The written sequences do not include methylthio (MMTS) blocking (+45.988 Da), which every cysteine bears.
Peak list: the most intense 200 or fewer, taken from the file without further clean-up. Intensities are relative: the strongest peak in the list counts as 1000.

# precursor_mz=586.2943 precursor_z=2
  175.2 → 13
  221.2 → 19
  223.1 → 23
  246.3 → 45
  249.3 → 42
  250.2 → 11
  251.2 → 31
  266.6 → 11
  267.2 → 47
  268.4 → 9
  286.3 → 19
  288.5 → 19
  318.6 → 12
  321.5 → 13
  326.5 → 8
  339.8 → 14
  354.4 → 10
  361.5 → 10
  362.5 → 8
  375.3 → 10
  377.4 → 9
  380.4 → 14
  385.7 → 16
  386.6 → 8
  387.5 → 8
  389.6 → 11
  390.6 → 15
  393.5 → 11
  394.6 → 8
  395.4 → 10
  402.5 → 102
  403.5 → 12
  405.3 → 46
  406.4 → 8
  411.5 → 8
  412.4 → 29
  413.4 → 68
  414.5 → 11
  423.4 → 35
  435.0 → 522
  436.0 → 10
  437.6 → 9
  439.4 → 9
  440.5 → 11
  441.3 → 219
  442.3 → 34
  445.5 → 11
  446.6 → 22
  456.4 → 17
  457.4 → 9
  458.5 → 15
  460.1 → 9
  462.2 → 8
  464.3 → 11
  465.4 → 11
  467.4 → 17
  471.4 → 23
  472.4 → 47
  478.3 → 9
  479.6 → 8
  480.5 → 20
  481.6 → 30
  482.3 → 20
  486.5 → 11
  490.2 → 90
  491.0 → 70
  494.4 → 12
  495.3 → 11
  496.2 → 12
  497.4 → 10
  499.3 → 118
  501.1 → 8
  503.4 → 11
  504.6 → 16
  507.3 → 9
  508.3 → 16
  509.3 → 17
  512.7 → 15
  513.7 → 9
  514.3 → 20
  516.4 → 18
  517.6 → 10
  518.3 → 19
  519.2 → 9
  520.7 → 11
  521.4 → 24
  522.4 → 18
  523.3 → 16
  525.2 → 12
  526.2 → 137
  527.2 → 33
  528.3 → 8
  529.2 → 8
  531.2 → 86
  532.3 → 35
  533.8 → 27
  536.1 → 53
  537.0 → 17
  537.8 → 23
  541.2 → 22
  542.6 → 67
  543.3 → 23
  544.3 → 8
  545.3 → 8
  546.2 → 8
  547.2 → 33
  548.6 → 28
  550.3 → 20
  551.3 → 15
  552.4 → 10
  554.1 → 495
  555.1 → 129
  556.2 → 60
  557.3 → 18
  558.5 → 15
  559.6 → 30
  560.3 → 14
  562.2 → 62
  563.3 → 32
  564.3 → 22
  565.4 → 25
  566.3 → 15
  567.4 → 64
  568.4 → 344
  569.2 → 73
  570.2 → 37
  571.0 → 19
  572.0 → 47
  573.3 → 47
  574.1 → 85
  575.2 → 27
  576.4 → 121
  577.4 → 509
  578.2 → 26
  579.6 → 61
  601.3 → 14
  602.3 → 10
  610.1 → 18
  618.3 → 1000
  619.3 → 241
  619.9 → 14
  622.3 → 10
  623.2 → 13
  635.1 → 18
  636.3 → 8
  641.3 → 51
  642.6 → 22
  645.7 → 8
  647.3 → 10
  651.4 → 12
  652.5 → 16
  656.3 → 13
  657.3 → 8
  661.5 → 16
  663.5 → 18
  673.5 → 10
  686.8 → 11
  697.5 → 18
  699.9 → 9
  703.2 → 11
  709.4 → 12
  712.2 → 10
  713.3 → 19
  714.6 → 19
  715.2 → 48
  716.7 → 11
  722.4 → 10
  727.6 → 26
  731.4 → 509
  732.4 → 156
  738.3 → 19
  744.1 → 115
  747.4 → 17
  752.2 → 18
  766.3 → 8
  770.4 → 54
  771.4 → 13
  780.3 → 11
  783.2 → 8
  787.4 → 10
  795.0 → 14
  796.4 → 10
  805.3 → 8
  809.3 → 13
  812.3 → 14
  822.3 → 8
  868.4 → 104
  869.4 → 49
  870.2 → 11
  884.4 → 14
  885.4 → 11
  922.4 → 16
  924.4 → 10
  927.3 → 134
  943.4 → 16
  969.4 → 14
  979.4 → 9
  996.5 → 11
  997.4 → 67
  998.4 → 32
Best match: SSEHISENLR (90%)
Modified residues: none | Chemical formula: C47H78N16O19 | Monoisotopic mass: 1170.5629 Da | Mass error: +9.5 ppm | Bond coverage: 5 of 9 | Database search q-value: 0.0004 | Source protein: AAA+ ATPase domain-containing protein (BEMITA_LOCUS1463, A0A9P0A154) | Protein's organism: Bemisia tabaci | Observed mass: 1170.574 Da | Order not shown by the fragments: S1-E3, N8-R10
Peak identities: 435.0 is y7++, 441.3 is b4+, 442.3 is b4+ M+1, 490.2 is y8-H2O++ or b9-H2O++, 499.3 is y8++ or b9++, 526.2 is a5+, 531.2 is y4+, 532.3 is y4+ M+1, 554.1 is b5+, 555.1 is b5+ M+1, 577.4 is parent-H2O++, 618.3 is y5+, 619.3 is y5+ M+1, 641.3 is b6+, 731.4 is y6+, 732.4 is y6+ M+1, 770.4 is b7+, 771.4 is b7+ M+1, 868.4 is y7+, 869.4 is y7+ M+1

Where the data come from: Sample organism: Bemisia tabaci. Protease for the digest: trypsin. Acquisition instrument: LTQ Orbitrap Velos. Low-resolution MS/MS; allow 0.5 m/z on fragment masses.